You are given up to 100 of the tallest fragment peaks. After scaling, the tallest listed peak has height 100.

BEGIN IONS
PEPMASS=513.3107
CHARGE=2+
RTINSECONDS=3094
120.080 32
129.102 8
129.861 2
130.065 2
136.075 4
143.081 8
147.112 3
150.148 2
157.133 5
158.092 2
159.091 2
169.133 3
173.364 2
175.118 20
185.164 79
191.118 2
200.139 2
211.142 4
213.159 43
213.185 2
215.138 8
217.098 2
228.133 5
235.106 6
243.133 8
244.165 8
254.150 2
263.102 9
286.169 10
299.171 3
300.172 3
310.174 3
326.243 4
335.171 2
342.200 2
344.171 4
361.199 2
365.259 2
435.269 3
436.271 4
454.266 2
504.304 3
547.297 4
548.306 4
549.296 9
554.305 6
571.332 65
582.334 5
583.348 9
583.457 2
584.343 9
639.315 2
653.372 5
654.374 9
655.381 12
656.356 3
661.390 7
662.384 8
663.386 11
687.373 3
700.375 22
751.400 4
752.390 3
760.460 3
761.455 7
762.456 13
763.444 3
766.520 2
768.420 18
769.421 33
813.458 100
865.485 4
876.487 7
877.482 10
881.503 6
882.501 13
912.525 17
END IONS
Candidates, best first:
1. IVLEPLWR (very strong, 99%)
Mods: none
Formula: C50H80N12O11
Theoretical neutral mass: 1024.6070 Da
Intensity explained: 53%
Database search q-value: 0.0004
Protein match: Elongation factor-like 1 (CELE_K10C3.5, O17944)
Protein positions: 270-277
Ions assigned: 158.092 is y1-NH3, 159.091 is imm W, 175.118 is y1, 185.164 is a2, 211.142 is internal-PL, 213.159 is b2, 215.138 is internal-LE-CO, 243.133 is internal-LE, 286.169 is y4 2+, 300.172 is internal-LW, 326.243 is b3, 342.200 is internal-VLE, 344.171 is y2-NH3, 361.199 is y2, 504.304 is prec-H2O 2+, 554.305 is y4-NH3, 571.332 is y4, 700.375 is y5, 813.458 is y6, 912.525 is y7

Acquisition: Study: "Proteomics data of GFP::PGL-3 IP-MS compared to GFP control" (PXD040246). Organism(s): Caenorhabditis elegans. The sample: material: embryos; treatment: heat stress (26 °C); extract: GFP-Trap immunoprecipitation. Digestion of the proteins employed trypsin. Run on Orbitrap Exploris 480, fragmented with HCD.